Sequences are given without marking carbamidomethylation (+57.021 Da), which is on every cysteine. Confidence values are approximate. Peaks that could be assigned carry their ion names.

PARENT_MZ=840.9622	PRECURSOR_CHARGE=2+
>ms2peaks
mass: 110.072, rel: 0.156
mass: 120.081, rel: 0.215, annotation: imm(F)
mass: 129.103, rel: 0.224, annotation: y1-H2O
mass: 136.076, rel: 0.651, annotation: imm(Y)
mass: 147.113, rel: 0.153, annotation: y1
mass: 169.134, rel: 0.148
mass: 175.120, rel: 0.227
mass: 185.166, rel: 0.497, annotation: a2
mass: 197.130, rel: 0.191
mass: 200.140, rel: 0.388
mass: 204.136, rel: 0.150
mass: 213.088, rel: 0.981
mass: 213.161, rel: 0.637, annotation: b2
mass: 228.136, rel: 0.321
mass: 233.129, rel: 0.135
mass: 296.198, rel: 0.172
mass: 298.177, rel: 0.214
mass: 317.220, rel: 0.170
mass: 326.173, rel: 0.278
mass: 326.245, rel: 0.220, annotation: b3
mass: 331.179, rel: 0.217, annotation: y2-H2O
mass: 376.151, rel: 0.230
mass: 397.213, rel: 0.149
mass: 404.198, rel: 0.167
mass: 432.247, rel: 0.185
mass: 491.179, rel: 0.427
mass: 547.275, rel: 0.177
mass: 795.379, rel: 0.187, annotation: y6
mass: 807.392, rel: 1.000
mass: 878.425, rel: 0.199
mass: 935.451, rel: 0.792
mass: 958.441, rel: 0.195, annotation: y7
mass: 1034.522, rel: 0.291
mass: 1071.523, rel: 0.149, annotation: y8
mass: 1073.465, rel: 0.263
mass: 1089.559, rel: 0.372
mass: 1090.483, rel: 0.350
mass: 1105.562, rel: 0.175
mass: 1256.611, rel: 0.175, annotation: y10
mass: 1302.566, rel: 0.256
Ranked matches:
#1 LVLVNALYFNGQW[Oxidation]K (likely)
Measured neutral mass: 1679.910 Da

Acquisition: Sample source (organism): Homo sapiens. Sample conditions: material: integrin adhesion complexes from keratinocytes; time: 72 h culture; extract: DTBP-crosslinked integrin adhesion complex isolation, in-gel trypsin digestion. Proteolysis was carried out with trypsin. Recorded on Q Exactive HF.